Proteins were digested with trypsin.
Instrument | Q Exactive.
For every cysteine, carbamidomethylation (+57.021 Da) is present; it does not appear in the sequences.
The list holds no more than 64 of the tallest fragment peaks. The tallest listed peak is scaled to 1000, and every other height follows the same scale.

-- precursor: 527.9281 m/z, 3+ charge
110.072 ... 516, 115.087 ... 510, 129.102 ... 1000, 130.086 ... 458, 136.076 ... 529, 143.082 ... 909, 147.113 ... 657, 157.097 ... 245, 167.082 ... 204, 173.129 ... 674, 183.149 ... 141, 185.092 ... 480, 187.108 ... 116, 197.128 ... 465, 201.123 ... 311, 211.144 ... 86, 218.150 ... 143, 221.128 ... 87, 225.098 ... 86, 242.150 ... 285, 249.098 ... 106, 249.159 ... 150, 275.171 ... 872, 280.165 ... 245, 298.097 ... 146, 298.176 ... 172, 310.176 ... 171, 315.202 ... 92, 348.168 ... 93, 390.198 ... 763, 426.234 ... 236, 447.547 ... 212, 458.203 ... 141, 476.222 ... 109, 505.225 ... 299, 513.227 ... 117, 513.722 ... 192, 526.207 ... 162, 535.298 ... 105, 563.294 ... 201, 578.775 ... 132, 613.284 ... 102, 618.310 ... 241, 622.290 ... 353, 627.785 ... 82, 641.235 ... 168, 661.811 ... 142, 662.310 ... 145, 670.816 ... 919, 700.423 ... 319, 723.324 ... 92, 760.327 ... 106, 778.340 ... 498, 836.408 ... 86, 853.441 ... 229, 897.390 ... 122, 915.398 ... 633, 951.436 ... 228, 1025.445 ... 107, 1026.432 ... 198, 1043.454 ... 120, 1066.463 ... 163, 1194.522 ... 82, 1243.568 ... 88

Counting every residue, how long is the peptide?
The peptide is 15 residues long.

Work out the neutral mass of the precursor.
It is 1580.762 Da, since (m/z − 1.00728) × 3 gives that value.

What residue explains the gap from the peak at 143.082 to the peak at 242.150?
For a gap of 99.068, the match is valine (V), with residue mass 99.068.

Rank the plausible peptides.
#1 AAVPSIQHCLDN[+0.9840]GAK: almost certain

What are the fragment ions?
y1-H2O 129.102; y12++ 670.816; b2 143.082; y3 275.171; y4 390.198; y1 147.113; y8 915.398; imm. H 110.072; a2 115.087; y7 778.340; internal PS 185.092; internal VP 197.128; y1-NH3 130.086; y11++ 622.290; y2-NH3 201.123; y5 505.225; b3 242.150; internal PSI-H2O 280.165; internal PS-CO 157.097; y6 618.310; b5 426.234; y12+++ 447.547; internal PS-H2O 167.082; internal PSIQH 563.294; y9-NH3 1026.432; y9-NH3++ 513.722; internal PSI 298.176; internal HCLD 526.207; internal HC 298.097; y12-H2O++ 13C 662.310; y2 218.150; y12-H2O++ 661.811; y8++ 458.203; y10++ 578.775; y8-H2O 897.390; y9 1043.454; y9-H2O++ 513.227; y9-H2O 1025.445; y7-H2O 760.327; y11-H2O++ 613.284; internal PSIQHC 723.324; y11 1243.568